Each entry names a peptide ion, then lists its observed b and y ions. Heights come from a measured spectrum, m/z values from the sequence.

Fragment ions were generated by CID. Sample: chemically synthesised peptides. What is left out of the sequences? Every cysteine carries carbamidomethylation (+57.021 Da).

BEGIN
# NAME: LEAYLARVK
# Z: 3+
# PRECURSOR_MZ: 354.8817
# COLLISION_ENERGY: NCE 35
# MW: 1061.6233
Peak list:
147.113 <1.1> <y1>
243.134 <32.3> <b2>
293.705 <3.2> <y5 2+>
314.171 <2.1> <b3>
375.237 <10.8> <y6 2+>
402.282 <2.1> <y3>
409.232 <2.1> <b7 2+>
410.756 <72.0> <y7 2+>
473.319 <5.4> <y4>
475.277 <100.0> <y8 2+>
477.234 <1.1> <b4>
586.404 <7.5> <y5>
END

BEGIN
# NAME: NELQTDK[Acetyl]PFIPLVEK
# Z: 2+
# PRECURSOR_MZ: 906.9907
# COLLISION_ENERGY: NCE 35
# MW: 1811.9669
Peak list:
276.155 <2.0> <y2>
357.177 <4.0> <b3>
375.224 <4.0> <y3>
485.235 <3.0> <b4>
585.361 <100.0> <y5>
586.283 <15.0> <b5>
614.814 <1.0> <b10 2+>
698.445 <6.0> <y6>
701.310 <5.0> <b6>
719.882 <2.0> <b12 2+>
728.906 <6.0> <y12 2+>
785.448 <11.0> <y13 2+>
845.513 <3.0> <y7>
849.969 <4.0> <y14 2+>
871.416 <20.0> <b7>
942.566 <45.0> <y8>
1112.671 <13.0> <y9>
1115.537 <3.0> <b9>
1227.698 <11.0> <y10>
1228.621 <76.0> <b10>
1328.746 <16.0> <y11>
1438.758 <5.0> <b12>
1456.805 <4.0> <y12>
1537.826 <11.0> <b13>
1569.889 <1.0> <y13>
1666.869 <4.0> <b14>
END

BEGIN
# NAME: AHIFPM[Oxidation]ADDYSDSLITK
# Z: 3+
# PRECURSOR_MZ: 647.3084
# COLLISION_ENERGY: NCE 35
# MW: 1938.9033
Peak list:
209.103 <2.0> <b2>
235.132 <1.0> <b4 2+>
248.160 <17.0> <y2>
283.658 <5.0> <b5 2+>
322.187 <9.0> <b3>
357.176 <16.0> <b6 2+>
361.245 <14.0> <y3>
382.213 <3.0> <y7 2+>
392.694 <18.0> <b7 2+>
450.208 <15.0> <b8 2+>
463.745 <21.0> <y8 2+>
469.256 <33.0> <b4>
474.329 <7.0> <y4>
507.721 <18.0> <b9 2+>
521.259 <6.0> <y9 2+>
561.361 <13.0> <y5>
566.309 <16.0> <b5>
578.772 <6.0> <y10 2+>
589.253 <100.0> <b10 2+>
614.291 <15.0> <y11 2+>
632.769 <51.0> <b11 2+>
676.388 <36.0> <y6>
687.808 <1.0> <y12 2+>
690.282 <14.0> <b12 2+>
713.344 <20.0> <b6>
733.798 <15.0> <b13 2+>
736.335 <23.0> <y13 2+>
763.420 <94.0> <y7>
784.381 <10.0> <b7>
790.340 <28.0> <b14 2+>
809.869 <4.0> <y14 2+>
846.882 <81.0> <b15 2+>
866.411 <2.0> <y15 2+>
897.406 <31.0> <b16 2+>
899.408 <7.0> <b8>
926.483 <34.0> <y8>
1014.435 <23.0> <b9>
1041.510 <19.0> <y9>
1156.537 <8.0> <y10>
1177.498 <2.0> <b10>
1227.574 <6.0> <y11>
END

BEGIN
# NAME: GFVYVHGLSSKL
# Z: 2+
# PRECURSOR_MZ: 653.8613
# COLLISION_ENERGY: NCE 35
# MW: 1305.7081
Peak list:
205.097 <10.0> <b2>
260.197 <10.0> <y2>
302.687 <6.7> <y6 2+>
304.166 <30.0> <b3>
347.229 <8.3> <y3>
352.182 <3.3> <b6 2+>
371.216 <8.3> <y7 2+>
420.751 <3.3> <y8 2+>
434.261 <26.7> <y4>
437.235 <8.3> <b8 2+>
467.229 <26.7> <b4>
480.751 <10.0> <b9 2+>
502.282 <41.7> <y9 2+>
524.267 <11.7> <b10 2+>
547.345 <18.3> <y5>
551.816 <80.0> <y10 2+>
566.297 <26.7> <b5>
588.314 <61.7> <b11 2+>
604.366 <80.0> <y6>
625.351 <48.3> <y11 2+>
703.356 <40.0> <b6>
741.425 <100.0> <y7>
760.378 <8.3> <b7>
840.494 <58.3> <y8>
873.462 <70.0> <b8>
960.494 <31.7> <b9>
1003.557 <61.7> <y9>
1047.526 <26.7> <b10>
1102.625 <13.3> <y10>
1175.621 <6.7> <b11>
END

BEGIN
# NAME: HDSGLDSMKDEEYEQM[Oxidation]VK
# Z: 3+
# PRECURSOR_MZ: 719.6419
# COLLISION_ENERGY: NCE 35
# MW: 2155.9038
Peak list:
246.181 <2.6> <y2>
253.093 <23.1> <b2>
393.217 <5.1> <y3>
471.715 <2.6> <y7 2+>
486.216 <2.6> <b9 2+>
510.231 <10.3> <b5>
521.275 <12.8> <y4>
536.237 <2.6> <y8 2+>
543.730 <20.5> <b10 2+>
608.251 <17.9> <b11 2+>
625.258 <53.9> <b6>
650.318 <17.9> <y5>
657.798 <23.1> <y10 2+>
672.772 <25.6> <b12 2+>
712.290 <10.3> <b7>
754.304 <10.3> <b13 2+>
766.834 <56.4> <y12 2+>
813.381 <41.0> <y6>
818.825 <15.4> <b14 2+>
824.347 <7.7> <y13 2+>
843.330 <38.5> <b8>
880.890 <2.6> <y14 2+>
882.854 <7.7> <b15 2+>
909.400 <23.1> <y15 2+>
942.424 <23.1> <y7>
952.916 <100.0> <y16 2+>
956.372 <10.3> <b16 2+>
971.425 <10.3> <b9>
1005.906 <12.8> <b17 2+>
1010.430 <69.2> <y17 2+>
1071.466 <17.9> <y8>
1186.493 <30.8> <y9>
1314.588 <2.6> <y10>
END

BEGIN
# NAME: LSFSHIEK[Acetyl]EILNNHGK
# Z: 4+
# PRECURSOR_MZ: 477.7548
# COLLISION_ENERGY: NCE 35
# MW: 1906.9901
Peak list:
201.123 <5.0> <b2>
341.193 <1.0> <y3>
398.227 <2.0> <y7 2+>
446.245 <2.0> <y11 3+>
491.932 <4.0> <y12 3+>
520.943 <7.0> <y13 3+>
557.282 <3.0> <b9 2+>
569.965 <100.0> <y14 3+>
598.976 <61.0> <y15 3+>
612.323 <1.0> <y10 2+>
613.824 <1.0> <b10 2+>
682.363 <2.0> <y6>
780.910 <1.0> <y13 2+>
END